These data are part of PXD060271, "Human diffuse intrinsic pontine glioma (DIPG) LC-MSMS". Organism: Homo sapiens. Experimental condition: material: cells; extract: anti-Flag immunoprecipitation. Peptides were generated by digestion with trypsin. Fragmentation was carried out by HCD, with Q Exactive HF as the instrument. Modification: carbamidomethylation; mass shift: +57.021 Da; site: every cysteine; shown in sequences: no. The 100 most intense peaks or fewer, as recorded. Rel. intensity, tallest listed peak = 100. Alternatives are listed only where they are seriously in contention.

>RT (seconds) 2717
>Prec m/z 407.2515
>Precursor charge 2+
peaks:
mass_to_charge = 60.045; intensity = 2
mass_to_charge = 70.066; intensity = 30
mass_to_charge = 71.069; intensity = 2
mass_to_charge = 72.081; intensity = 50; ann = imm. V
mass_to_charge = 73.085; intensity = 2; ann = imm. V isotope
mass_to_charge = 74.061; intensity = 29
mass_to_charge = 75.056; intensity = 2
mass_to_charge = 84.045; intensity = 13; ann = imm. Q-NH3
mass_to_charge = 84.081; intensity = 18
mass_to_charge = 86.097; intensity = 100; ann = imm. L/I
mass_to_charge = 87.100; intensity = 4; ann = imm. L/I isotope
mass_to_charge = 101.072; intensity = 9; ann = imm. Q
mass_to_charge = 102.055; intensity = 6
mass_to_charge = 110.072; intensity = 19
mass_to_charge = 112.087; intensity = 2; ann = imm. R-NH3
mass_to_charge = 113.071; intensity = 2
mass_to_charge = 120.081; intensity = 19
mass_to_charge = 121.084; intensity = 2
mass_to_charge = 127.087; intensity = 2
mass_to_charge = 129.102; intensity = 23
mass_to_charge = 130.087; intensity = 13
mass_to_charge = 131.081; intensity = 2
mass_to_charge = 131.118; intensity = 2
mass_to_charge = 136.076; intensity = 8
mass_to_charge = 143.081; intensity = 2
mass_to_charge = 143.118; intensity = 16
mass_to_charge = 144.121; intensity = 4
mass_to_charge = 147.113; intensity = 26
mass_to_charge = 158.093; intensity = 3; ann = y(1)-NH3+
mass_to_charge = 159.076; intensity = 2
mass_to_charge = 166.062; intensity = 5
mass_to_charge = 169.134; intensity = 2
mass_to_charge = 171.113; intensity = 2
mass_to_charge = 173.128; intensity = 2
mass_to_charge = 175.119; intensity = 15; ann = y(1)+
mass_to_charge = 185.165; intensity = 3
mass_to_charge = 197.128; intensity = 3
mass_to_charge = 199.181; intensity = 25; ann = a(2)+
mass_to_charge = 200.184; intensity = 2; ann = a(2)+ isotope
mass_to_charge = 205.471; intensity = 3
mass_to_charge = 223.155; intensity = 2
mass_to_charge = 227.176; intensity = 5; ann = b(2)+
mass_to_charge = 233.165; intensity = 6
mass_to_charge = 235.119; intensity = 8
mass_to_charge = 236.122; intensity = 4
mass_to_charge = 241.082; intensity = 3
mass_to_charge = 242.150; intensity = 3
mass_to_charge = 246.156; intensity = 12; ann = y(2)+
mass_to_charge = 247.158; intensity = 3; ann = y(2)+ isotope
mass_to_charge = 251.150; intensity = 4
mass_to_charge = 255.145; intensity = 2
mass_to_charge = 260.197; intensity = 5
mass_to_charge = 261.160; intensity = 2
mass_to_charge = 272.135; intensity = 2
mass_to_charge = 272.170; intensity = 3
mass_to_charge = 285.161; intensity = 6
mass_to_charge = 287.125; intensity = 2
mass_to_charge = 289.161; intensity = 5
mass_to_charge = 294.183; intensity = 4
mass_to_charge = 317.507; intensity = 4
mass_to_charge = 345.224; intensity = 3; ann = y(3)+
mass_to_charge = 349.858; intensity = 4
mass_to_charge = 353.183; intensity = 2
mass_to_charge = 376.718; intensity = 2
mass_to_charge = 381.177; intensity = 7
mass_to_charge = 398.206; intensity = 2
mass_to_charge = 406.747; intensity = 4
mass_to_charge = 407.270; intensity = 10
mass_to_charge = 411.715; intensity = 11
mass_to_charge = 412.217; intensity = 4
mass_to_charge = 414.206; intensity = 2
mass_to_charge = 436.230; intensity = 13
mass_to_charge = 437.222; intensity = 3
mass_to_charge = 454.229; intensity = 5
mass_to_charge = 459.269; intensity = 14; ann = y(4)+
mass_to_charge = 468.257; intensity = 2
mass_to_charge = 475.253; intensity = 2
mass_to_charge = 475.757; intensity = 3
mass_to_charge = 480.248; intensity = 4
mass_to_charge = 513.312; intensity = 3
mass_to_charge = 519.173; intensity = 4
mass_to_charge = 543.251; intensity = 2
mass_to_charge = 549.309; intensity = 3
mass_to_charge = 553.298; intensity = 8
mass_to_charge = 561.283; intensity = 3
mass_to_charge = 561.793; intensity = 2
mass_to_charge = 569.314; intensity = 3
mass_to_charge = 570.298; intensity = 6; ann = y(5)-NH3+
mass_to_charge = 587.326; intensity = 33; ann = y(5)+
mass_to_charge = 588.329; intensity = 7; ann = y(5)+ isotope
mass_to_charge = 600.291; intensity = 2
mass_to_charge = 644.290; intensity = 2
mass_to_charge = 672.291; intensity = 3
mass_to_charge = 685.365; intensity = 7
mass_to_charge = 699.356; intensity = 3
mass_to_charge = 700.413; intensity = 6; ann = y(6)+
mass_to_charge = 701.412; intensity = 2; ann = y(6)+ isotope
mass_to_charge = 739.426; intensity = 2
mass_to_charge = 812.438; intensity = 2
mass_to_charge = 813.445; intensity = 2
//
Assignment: LLQNVAR, probability 0.50; alternatively ILQNVAR, probability 0.50
I/L variants: identical fragment masses.